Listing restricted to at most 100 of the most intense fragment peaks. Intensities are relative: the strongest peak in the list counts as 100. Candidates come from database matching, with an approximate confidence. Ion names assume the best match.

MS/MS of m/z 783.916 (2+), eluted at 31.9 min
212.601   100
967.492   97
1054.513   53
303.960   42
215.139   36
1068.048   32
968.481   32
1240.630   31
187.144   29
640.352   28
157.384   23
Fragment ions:
| m/z | ion |
|---|---|
| 640.35 | y5 |
| 967.49 | y8 |
| 1054.51 | y9 |
| 215.14 | b2 |
| 187.14 | a2 |
Possible peptides:
1. ITIGQSPTEK(+42.01)GHTR (0.90)
Modifications: acetylation on K10 | Elemental formula: C66H111N21O23 | Theoretical neutral mass: 1565.8162 Da | Bonds covered: 4 of 13 | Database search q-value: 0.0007 | Protein's organism: Mus musculus | Residues whose order the peaks leave open: I1-T2, I3-Q5, P7-E9, K10-R14

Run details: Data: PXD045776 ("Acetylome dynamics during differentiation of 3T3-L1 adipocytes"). Organism(s): Mus musculus. Recorded for this sample: strain: 3T3-L1; material: differentiating adipocyte cells; extract: acetyl-lysine peptide immunoaffinity enrichment. Proteins were digested with trypsin. Recorded on Q Exactive HF.